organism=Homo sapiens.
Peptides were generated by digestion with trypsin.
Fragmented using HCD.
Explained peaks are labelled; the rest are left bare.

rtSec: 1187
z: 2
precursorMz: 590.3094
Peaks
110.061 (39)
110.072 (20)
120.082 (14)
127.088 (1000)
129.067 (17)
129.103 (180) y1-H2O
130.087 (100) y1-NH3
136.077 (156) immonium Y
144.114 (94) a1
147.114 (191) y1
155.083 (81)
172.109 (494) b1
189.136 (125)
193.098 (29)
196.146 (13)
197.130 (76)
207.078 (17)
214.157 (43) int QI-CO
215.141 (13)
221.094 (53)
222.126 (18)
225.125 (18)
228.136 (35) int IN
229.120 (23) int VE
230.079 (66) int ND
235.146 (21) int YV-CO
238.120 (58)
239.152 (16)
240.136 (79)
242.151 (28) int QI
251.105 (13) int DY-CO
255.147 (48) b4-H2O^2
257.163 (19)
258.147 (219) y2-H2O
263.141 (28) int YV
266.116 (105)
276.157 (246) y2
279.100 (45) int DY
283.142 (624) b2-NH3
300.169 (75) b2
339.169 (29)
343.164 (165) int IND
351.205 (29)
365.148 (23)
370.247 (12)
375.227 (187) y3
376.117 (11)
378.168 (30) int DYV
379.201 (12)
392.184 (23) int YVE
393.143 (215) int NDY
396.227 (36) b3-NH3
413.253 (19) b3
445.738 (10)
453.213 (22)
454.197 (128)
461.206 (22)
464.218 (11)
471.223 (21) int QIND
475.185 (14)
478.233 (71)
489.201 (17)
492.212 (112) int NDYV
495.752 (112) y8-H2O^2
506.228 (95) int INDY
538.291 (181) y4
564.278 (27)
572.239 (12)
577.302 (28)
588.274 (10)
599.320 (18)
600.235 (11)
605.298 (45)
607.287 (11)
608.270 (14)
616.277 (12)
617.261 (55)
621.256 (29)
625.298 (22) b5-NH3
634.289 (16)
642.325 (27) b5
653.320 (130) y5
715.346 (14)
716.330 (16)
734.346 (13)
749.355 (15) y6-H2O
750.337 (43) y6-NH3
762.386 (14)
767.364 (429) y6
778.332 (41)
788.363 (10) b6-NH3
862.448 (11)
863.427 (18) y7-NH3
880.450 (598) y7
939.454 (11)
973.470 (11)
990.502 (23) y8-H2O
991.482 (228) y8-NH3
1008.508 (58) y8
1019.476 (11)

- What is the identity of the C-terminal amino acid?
  Lysine, symbol K.

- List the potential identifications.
  [Carbamyl]-KQINDYVEK
Confidence in the match: 0.99

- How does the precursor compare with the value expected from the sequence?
  The calculated m/z is 590.3039, so the error is +9.4 ppm.

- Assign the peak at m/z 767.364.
  m/z 767.364 is identified as y6, representing the last 6 residues (NDYVEK), charge 1+.